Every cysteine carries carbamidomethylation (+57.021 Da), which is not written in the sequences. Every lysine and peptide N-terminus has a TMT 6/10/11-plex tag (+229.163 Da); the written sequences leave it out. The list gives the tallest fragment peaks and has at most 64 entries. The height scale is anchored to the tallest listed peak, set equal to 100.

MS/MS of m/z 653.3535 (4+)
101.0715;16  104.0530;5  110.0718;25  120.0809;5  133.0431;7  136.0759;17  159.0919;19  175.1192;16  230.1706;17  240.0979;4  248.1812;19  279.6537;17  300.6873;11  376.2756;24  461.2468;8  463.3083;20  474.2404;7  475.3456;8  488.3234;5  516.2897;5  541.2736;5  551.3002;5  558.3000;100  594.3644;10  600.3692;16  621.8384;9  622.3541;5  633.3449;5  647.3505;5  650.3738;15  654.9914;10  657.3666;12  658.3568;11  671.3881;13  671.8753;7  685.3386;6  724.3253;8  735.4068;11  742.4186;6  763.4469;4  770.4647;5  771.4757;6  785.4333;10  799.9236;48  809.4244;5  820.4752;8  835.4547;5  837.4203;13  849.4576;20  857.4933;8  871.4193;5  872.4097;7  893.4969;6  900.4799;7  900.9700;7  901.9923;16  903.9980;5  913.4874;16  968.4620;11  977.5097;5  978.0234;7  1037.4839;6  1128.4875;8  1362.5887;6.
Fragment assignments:
558.3000 → y5
799.9236 → b13(2+)
110.0718 → imm(H)
849.4576 → b14(2+)
230.1706 → intact tag
279.6537 → y5(2+)
136.0759 → imm(Y)
913.4874 → y8
101.0715 → imm(Q)
175.1192 → y1
650.3738 → b4
837.4203 → y15-H2O(2+)
657.3666 → y6
735.4068 → b12(2+)
785.4333 → y7
621.8384 → b10(2+)
461.2468 → y4
820.4752 → b6
977.5097 → b16(2+)
551.3002 → b3
541.2736 → y5-NH3
763.4469 → b5
Proposed peptide: GYTVLGVEGHVQEVQQVPASQR 99%
Share of listed intensity explained: 52%
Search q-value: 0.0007
Neutral mass: 2609.385 Da

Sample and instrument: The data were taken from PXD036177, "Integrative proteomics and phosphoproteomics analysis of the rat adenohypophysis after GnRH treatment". The sample under study is from Rattus norvegicus. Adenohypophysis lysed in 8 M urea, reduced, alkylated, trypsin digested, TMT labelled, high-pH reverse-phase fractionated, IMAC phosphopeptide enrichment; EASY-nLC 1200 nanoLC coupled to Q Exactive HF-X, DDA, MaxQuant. Experimental condition: material: adenohypophysis; multiplexed conditions: negative control and GnRH (gonadorelin) treated. The protease used was trypsin. The experiment used HCD for fragmentation.